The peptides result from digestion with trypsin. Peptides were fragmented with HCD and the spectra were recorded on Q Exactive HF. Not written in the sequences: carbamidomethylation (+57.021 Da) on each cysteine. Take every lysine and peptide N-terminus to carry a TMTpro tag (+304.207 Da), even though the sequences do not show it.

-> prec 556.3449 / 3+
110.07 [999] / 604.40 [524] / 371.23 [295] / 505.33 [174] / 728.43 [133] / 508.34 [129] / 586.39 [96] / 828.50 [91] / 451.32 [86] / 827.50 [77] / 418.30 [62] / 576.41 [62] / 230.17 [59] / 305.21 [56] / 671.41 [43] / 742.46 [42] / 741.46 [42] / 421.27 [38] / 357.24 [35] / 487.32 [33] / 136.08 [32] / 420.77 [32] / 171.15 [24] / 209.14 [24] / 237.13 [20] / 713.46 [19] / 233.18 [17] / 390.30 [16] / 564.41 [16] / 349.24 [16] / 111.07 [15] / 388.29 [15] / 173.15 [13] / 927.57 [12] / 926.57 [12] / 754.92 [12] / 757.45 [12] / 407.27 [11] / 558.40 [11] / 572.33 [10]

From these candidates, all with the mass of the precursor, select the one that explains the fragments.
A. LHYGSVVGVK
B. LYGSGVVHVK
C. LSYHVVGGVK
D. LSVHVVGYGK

The answer is D, LSVHVVGYGK.

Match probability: 99%
Peak labels: 451.32 y1; 508.34 y2; 671.41 y3; 728.43 y4; 827.50 y5; 926.57 y6; 418.30 b1; 505.33 b2; 604.40 b3; 741.46 b4; 371.23 b4^2+; 420.77 b5^2+; 487.32 b2-H2O; 586.39 b3-H2O; 390.30 a1; 576.41 a3; 713.46 a4; 209.14 internal VH-CO; 237.13 internal VH; 110.07 imm. H; 136.08 imm. Y; 305.21 tag ion; 927.57 y6 M+1